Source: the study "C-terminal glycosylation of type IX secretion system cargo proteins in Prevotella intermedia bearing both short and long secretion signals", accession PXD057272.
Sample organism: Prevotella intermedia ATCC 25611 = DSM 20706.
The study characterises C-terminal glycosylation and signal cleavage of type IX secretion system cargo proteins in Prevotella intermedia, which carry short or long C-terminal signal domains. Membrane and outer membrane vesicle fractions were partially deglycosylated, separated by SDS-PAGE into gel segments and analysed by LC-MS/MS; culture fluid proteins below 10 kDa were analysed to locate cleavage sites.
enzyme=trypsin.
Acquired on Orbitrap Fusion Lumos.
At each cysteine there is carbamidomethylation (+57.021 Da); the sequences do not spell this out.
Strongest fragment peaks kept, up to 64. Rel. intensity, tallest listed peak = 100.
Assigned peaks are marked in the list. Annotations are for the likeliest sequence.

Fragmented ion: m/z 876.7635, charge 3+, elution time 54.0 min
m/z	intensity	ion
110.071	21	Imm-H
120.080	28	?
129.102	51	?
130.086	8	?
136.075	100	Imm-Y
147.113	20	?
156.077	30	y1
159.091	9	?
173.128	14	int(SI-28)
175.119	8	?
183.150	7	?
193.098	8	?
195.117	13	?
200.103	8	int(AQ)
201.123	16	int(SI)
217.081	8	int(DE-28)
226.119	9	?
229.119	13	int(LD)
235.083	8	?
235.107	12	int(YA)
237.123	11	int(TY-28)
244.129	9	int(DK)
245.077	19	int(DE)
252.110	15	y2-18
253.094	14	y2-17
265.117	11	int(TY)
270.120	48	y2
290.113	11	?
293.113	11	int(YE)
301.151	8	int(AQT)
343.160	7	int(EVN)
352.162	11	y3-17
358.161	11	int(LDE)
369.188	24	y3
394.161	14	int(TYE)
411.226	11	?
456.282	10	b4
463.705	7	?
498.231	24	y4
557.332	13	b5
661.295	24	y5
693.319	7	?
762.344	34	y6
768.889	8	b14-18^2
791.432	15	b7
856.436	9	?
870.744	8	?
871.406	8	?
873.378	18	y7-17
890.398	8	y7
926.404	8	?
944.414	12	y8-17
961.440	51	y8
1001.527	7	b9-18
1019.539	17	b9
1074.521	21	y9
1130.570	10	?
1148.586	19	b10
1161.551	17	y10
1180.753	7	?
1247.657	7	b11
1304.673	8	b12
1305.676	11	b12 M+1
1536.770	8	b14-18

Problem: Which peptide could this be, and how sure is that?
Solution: VDKLTYALDEVGYSIAQTYEVNH [99%]

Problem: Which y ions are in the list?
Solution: y1, y2, y3, y4, y5, y6, y7, y8, y9 and y10.

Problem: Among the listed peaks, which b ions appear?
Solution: b4, b5, b7, b9, b10, b11 and b12.